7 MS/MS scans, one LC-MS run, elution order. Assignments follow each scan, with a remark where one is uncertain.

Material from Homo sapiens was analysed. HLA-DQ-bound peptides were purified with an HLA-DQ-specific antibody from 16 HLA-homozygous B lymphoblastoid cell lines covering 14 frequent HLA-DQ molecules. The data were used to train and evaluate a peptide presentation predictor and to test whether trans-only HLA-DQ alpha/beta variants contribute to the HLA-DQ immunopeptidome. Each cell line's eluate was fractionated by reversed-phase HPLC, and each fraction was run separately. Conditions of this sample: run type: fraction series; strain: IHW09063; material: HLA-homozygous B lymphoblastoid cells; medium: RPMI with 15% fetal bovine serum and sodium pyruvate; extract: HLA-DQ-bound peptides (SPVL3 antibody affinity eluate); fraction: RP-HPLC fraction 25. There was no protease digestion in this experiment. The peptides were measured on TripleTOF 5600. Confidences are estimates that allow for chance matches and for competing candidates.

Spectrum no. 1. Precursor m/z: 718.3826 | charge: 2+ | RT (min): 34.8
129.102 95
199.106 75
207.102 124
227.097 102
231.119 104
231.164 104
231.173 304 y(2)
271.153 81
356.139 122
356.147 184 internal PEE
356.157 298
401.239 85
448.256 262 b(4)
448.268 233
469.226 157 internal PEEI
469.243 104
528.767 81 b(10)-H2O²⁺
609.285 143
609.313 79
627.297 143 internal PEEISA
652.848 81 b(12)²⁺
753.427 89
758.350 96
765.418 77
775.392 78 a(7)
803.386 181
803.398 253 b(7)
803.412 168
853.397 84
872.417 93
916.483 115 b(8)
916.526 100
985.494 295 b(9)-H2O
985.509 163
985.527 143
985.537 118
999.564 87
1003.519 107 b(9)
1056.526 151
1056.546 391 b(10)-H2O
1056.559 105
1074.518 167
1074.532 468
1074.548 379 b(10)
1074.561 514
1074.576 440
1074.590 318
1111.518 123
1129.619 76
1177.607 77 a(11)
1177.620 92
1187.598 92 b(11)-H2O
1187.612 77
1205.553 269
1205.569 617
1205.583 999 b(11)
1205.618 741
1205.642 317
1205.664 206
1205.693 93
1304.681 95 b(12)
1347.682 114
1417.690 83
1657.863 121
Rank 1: KTFAPEEISAMVL - firm
Modified residues: none; Chemical formula: C65H106N14O20S; Calculated mass: 1434.7429 Da

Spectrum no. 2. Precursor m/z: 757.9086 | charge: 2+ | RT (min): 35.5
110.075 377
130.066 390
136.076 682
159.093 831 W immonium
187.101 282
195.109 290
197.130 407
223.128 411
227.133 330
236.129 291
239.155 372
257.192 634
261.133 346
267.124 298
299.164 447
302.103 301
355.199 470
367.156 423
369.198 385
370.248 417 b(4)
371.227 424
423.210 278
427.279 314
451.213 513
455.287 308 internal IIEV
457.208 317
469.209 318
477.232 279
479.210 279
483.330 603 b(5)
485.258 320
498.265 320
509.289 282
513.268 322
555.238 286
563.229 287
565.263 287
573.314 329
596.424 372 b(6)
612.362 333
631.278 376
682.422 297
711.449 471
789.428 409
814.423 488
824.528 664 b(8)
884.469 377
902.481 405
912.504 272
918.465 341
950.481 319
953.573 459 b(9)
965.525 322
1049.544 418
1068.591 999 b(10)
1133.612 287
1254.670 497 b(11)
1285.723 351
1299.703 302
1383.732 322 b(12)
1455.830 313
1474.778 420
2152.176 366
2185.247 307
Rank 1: IAGKIIEVEDWEI - firm
Modified residues: none; Chemical formula: C70H111N15O22; Calculated mass: 1513.8028 Da

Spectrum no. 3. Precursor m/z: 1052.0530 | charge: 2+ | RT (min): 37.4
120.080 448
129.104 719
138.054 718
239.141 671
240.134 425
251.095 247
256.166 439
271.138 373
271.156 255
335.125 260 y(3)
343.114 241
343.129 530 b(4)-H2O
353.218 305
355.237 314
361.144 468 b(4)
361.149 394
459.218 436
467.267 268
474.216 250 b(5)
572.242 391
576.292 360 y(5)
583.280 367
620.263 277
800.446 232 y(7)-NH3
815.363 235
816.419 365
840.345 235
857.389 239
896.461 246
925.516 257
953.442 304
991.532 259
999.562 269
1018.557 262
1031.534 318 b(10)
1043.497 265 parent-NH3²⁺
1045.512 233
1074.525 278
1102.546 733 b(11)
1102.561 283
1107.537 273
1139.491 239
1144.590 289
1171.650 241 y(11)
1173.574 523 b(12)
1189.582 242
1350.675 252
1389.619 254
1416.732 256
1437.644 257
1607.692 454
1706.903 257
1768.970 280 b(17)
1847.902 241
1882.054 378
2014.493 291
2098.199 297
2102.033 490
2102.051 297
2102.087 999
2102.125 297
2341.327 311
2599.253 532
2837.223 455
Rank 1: [+42.0106]-SSSGLNSEKVAALIQKLNSD - good
Modified residues: acetylation on the N-terminus; Chemical formula: C88H151N25O34; Calculated mass: 2102.0855 Da

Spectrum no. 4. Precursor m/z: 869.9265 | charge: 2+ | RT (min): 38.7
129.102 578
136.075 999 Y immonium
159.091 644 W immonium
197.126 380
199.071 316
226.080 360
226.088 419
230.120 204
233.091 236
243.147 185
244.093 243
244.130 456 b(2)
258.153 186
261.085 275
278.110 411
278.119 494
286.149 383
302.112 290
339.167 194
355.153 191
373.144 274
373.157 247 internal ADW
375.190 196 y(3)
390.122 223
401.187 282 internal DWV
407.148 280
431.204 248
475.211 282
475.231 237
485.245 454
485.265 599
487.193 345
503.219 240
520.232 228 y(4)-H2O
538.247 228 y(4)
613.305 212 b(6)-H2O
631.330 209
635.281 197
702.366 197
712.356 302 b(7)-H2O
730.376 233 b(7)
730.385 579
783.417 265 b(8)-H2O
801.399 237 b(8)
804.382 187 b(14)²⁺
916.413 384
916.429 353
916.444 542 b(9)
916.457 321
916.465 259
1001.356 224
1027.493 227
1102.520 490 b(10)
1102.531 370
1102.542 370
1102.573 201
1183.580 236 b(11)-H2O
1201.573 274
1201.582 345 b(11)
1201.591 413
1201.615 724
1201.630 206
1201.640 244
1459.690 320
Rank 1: DKTQSAVADWVYNEL - firm
Modified residues: none; Chemical formula: C77H115N19O27; Calculated mass: 1737.8210 Da

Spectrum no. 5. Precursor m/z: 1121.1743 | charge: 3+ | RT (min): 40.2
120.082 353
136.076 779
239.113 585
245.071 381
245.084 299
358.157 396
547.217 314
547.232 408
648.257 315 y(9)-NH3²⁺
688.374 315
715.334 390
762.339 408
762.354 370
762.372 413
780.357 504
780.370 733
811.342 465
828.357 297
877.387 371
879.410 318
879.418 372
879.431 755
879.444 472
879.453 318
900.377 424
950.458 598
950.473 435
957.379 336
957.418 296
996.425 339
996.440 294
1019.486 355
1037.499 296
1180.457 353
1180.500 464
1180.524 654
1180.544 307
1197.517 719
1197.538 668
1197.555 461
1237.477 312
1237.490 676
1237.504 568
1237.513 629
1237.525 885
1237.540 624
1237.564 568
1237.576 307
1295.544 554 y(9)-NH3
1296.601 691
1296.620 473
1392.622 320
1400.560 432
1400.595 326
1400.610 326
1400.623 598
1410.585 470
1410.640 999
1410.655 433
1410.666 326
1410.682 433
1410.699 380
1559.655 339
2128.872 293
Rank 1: KMRRQEEMMWEKEEKMRRQEEM[+15.9949]MW - speculative; else KMRRQEEMMWEKEEKMRRQEEMM[+15.9949]W - speculative; else KM[+15.9949]RRQEEMMWEKEEKMRRQEEMMW - speculative; else KMRRQEEM[+15.9949]MWEKEEKMRRQEEMMW - speculative

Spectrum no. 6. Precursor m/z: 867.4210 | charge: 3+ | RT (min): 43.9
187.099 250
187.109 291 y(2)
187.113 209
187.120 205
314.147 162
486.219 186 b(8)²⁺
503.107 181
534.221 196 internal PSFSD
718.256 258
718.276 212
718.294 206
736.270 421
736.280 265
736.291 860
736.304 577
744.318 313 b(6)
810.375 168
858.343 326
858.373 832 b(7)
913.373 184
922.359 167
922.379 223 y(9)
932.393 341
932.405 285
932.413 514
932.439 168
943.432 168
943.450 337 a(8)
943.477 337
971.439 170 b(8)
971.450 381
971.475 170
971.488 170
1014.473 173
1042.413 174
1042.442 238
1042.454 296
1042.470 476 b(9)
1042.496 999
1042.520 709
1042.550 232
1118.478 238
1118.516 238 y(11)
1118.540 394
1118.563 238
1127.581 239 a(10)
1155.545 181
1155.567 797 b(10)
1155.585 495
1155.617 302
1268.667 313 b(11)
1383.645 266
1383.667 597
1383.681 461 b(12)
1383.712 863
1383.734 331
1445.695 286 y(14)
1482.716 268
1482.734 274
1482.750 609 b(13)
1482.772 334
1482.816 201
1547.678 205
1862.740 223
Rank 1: DIREDDNIAIIDVPVPSFSDSDPA - good
Modified residues: none; Chemical formula: C112H174N28O43; Calculated mass: 2599.2290 Da

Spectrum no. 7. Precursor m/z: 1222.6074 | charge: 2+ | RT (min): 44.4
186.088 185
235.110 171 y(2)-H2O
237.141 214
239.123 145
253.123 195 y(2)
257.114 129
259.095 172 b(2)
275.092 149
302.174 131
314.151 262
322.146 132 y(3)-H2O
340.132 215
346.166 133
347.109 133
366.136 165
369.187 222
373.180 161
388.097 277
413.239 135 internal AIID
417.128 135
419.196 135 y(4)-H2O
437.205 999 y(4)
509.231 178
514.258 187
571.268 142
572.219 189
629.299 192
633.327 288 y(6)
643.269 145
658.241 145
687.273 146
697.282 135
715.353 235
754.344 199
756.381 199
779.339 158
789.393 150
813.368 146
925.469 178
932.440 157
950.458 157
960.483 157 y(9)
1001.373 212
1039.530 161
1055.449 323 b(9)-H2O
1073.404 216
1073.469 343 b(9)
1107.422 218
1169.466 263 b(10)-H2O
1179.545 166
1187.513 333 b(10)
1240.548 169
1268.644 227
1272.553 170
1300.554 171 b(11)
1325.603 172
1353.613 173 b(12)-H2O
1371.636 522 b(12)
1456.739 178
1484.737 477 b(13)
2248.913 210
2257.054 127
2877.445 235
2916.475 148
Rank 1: EEADIREDDNIAIIDVPVPSFS - good
Modified residues: none; Chemical formula: C106H166N26O40; Calculated mass: 2443.1755 Da